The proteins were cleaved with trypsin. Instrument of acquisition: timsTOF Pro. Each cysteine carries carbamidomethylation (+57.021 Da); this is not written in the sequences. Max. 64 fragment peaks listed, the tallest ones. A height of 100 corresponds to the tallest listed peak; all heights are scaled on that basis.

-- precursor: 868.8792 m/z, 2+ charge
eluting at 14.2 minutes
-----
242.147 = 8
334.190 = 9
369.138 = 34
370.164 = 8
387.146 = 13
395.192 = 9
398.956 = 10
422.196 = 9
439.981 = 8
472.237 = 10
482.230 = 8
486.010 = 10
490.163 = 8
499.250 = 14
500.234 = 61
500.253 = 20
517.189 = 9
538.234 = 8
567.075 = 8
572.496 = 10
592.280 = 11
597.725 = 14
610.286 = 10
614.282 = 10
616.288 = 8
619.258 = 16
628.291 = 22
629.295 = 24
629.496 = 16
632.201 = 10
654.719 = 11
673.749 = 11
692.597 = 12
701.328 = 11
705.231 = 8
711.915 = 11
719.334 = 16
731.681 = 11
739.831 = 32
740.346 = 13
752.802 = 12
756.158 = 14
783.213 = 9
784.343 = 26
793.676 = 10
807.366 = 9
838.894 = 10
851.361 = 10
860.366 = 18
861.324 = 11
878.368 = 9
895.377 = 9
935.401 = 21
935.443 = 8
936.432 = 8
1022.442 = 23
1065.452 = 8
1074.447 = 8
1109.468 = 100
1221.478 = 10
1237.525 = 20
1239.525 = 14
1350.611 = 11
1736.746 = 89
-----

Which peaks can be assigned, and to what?
242.147 is int(QL); 369.138 is b3-H2O; 387.146 is b3; 472.237 is a4; 482.230 is b4-H2O; 499.250 is int(EQLQ); 500.234 is b4; 610.286 is b5-H2O; 619.258 is y11++; 628.291 is b5; 701.328 is y6-H2O; 719.334 is y6; 739.831 is y13++; 784.343 is b7-H2O; 860.366 is prec-NH3++; 935.401 is y8; 1022.442 is y9; 1109.468 is y10; 1237.525 is y11; 1350.611 is y12; 1736.746 is prec

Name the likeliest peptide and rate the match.
EEQLQSSESQEEASR
Probability correct: 99%

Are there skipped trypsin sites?
Zero.